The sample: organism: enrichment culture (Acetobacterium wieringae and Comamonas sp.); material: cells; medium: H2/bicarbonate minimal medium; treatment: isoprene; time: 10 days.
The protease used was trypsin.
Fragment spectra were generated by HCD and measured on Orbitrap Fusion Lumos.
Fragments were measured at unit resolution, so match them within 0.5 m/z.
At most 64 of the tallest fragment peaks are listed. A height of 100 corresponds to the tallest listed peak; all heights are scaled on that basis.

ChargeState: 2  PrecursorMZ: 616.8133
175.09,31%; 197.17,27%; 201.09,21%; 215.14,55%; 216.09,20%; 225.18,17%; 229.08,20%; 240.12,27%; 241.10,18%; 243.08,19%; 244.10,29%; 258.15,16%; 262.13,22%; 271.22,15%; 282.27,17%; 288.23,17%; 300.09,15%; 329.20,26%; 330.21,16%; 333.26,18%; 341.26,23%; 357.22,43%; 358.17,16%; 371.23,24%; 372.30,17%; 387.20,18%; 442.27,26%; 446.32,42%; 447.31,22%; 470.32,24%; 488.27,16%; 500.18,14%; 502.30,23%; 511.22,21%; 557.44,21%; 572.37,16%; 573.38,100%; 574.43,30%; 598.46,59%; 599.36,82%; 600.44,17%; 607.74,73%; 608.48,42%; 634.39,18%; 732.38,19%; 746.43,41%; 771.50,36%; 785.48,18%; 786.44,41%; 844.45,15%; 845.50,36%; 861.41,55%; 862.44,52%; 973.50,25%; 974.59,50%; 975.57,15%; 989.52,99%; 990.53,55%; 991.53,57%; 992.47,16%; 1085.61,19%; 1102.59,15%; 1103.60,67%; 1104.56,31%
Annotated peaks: y6 634.39 | y8 +EV 862.44 | y9 +E 991.53 | b4 371.23 | b5 +E 500.18 | b6 +V 599.36 | b8 +N[+0.9840]G 771.50 | y2-NH3 201.09 | y5-NH3 502.30 | y8-H2O 844.45 | y9-H2O 973.50 | parent-H2O²⁺ 607.74 | b6 M+1 600.44 | y9 M+1 992.47
Suggested sequence: AAVEEVN[+0.9840]GLMAK
ID confidence: 35%
Measured neutral mass: 1231.612 Da